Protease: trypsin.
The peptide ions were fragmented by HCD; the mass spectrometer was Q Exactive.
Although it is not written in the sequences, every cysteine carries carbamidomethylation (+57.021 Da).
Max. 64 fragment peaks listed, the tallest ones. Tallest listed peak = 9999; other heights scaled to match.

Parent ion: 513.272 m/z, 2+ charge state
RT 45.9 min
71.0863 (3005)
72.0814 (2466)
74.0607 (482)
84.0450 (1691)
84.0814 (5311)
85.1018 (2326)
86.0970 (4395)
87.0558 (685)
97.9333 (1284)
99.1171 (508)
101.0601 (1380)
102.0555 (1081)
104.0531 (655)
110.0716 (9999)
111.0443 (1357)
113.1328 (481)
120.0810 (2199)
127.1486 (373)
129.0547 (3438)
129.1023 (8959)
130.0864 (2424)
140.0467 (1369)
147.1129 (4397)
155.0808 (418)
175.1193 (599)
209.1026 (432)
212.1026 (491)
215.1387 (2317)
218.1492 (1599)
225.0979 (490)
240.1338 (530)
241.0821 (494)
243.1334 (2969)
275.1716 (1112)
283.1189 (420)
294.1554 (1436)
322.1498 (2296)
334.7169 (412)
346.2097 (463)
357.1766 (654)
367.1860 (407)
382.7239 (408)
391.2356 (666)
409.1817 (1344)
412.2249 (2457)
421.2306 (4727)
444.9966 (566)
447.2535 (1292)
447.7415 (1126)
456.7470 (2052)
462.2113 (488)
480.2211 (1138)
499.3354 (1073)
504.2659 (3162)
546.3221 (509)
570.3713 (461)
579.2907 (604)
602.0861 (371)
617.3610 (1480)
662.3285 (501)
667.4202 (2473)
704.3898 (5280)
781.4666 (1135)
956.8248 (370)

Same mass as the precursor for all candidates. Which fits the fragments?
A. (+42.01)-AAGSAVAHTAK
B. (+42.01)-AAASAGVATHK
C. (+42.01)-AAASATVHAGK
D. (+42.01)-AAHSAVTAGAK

(+42.01)-AAHSAVTAGAK, labeled D.

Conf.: 99%
Assigned peaks: Imm-H at 110.0716 | y1-18 at 129.1023 | Imm-K-17 at 84.0814 | y8 at 704.3898 | y9^2 at 421.2306 | y1 at 147.1129 | parent-18^2 at 504.2659 | Imm-V at 72.0814 | y9-18^2 at 412.2249 | y1-17 at 130.0864 | b3 at 322.1498 | y10^2 at 456.7470 | y2 at 218.1492 | y7 at 617.3610 | a3 at 294.1554 | b4 at 409.1817 | y5 at 447.2535 | b5 at 480.2211 | y10-18^2 at 447.7415 | y3 at 275.1716 | b6 at 579.2907 | y6 at 546.3221 | b7-18 at 662.3285 | int(HS) at 225.0979 | b5-18 at 462.2113 | Imm-T at 74.0607 | y4 at 346.2097 | int(AH) at 209.1026 | b8-18^2 at 367.1860